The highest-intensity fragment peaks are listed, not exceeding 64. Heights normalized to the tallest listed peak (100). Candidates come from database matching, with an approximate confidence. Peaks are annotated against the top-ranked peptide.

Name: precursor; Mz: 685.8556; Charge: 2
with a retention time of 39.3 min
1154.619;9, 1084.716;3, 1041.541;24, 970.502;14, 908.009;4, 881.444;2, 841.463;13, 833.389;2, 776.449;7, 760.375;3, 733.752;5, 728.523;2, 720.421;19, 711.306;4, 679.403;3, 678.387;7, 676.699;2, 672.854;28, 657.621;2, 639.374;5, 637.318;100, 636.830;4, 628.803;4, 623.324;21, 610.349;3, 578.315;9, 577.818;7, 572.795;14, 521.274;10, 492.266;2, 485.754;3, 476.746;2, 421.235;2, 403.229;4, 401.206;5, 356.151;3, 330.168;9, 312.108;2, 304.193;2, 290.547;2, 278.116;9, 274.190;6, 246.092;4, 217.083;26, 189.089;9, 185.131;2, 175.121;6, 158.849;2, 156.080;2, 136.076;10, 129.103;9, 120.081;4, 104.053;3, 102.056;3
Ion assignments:
| m/z | ion |
|---|---|
| 175.121 | y1 |
| 274.190 | y2 |
| 403.229 | y3 |
| 841.463 | y6 |
| 421.235 | y6(2+) |
| 970.502 | y7 |
| 485.754 | y7(2+) |
| 1041.541 | y8 |
| 521.274 | y8(2+) |
| 1154.619 | y9 |
| 577.818 | y9(2+) |
| 217.083 | b2 |
| 330.168 | b3 |
| 401.206 | b4 |
| 476.746 | y7-H2O(2+) |
| 189.089 | a2 |
| 102.056 | imm E |
| 120.081 | imm F |
| 136.076 | imm Y |
| 578.315 | y9(2+) M+1 |
Best match: SEIAEYFKEVR
P(correct): 99%
Lower-ranked matches: none found
PTMs: none
Chemical formula: C62H95N15O20
Share of listed intensity explained: 38%
Bond coverage: 7 of 10
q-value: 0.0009
Neutral mass: 1369.697 Da

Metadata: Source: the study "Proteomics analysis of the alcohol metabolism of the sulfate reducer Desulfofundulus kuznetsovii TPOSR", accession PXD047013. The sample comes from Desulfofundulus sp. TPOSR. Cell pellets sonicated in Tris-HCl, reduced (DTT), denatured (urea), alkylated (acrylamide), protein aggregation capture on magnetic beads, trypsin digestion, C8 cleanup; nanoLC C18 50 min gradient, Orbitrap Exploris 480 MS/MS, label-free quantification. Sample conditions: strain: TPOSR (DSM 110707); genome: GCF_011393055.1; material: cells; treatment: methanol (20 mM) as electron donor; time: mid-exponential phase. Enzyme used for proteolysis: trypsin. Instrument = Orbitrap Exploris 480; fragmentation = HCD.